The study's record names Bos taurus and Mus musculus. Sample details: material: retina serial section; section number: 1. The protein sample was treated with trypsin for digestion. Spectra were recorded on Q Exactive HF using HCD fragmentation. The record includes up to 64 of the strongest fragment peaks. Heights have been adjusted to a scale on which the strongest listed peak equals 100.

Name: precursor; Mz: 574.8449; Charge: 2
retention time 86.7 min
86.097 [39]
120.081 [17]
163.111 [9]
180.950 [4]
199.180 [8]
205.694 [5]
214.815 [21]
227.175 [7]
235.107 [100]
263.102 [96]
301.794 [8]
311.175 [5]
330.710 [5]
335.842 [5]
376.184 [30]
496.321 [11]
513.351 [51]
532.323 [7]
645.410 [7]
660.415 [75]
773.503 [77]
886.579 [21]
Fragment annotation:
86.10 imm L/I
120.08 imm F
199.18 internal LL-CO
227.18 internal LL
235.11 a2
263.10 b2
330.71 y5^2
376.18 b3
496.32 y4-NH3
513.35 y4
660.42 y5
773.50 y6
886.58 y7
Leading candidate: DFLLFPRLK (very strong)
Elemental formula: C57H89N13O12
Precursor mass error: -0.1 ppm
Share of listed intensity explained: 88%
Bond coverage: 4 of 8
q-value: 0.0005
Peptide ends: one end was not made by the enzyme
Stretches of unproven order: D1-F2, P6-K9